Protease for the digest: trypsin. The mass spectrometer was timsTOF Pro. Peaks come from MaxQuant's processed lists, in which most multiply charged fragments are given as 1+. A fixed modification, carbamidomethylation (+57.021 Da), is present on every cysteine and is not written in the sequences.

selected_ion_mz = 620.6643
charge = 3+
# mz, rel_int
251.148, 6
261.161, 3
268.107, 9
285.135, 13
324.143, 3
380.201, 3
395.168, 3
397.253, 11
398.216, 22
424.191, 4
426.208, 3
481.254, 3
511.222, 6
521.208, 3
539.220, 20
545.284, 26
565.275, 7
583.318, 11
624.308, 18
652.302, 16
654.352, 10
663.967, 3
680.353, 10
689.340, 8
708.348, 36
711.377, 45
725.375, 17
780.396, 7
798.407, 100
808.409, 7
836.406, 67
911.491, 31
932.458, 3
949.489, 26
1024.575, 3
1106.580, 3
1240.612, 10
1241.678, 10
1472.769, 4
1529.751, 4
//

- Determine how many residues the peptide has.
  Length: 16 residues.

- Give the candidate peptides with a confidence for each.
  FHIFYQLLSGAGEHLK
Confidence: 0.99

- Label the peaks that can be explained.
  int. HI at 251.148, int. IF at 261.161, b2 at 285.135, int. AGEH at 395.168, y3 at 397.253, b3 at 398.216, b4 at 545.284, y5 at 583.318, y6 at 654.352, a5 at 680.353, b5 at 708.348, y7 at 711.377, y8-H2O at 780.396, y8 at 798.407, a6 at 808.409, b6 at 836.406, y9 at 911.491, b7-NH3 at 932.458, b7 at 949.489, y10 at 1024.575

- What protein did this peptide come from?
  Myosin-10 (Myh10, Q61879), residues 281 to 296.

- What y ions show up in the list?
  y3, y5, y6, y7, y8, y9 and y10.

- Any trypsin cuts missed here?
  None.

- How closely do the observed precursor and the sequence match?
  The expected m/z is 620.6649, making the error -1.0 ppm.